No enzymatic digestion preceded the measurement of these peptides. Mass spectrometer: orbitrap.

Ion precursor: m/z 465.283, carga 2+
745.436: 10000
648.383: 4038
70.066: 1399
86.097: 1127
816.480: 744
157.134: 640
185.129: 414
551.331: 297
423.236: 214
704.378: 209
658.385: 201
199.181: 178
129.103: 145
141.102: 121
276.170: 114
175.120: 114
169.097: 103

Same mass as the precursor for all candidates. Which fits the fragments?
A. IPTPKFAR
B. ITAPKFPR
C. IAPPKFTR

C, IAPPKFTR.

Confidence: firm, 99%
Explained peaks:
70.066  Imm-P
86.097  Imm-L/I
141.102  int(AP-CO)
157.134  a2
169.097  int(AP)
175.120  y1
185.129  b2
276.170  y2
423.236  y3
551.331  y4
648.383  y5
745.436  y6
816.480  y7